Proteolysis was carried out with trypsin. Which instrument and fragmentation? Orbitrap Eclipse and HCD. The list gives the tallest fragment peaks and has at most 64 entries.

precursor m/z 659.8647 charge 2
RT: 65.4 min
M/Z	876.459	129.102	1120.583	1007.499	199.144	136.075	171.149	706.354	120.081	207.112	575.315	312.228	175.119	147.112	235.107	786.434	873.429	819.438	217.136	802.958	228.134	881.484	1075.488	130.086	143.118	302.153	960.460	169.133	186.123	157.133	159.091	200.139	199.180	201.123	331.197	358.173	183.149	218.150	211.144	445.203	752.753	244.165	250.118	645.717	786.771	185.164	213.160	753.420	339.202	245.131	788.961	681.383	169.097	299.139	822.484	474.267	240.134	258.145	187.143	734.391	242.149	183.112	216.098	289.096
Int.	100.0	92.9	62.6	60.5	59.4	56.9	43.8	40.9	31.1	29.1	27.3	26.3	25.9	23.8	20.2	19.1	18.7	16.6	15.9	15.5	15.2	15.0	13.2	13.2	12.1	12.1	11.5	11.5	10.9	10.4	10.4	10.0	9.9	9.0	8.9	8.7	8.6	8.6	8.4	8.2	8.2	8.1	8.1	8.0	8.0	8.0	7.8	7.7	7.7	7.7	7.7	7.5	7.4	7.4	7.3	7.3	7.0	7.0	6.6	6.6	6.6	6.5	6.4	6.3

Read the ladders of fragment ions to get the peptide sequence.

Neutral mass 1317.715 Da (precursor m/z 659.8647, 2+).

With water plus a proton (19.018) as the starting point, the y ladder from the C-terminus reads:
y1 175.119: +156.101 = R
y 474.267: +299.148 = perhaps L/I + W (order unknown)
y 575.315: +101.048 = T
y 706.354: +131.039 = M
y 819.438: +113.084 = L/I
y 876.459: +57.021 = G
y 1007.499: +131.040 = M
y 1120.583: +113.084 = L/I
Difference between MH+ and the last y ion: 198.14 = perhaps V + V

Stepping through the b ions from the N-terminus, beginning from a proton (1.007):
b2 199.144: +198.137 = perhaps V + V
b3 312.228: +113.084 = L/I

Partial sequence: <gap 198.137>LMGLMT<gap 299.148>R. I and L are not distinguished.

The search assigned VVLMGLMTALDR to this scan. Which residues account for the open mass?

VV weighs 198.137, for the gap of 198.137.
ALD weighs 299.148, for the gap of 299.148.
Calculated mass 1317.715 Da; observed 1317.715 Da.

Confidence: secure, 99%
Peak labels: 876.459 (y8), 1120.583 (y10), 1007.499 (y9), 199.144 (b2), 171.149 (a2), 706.354 (y6), 575.315 (y5), 312.228 (b3), 175.119 (y1), 819.438 (y7), 302.153 (int LMG), 474.267 (y4)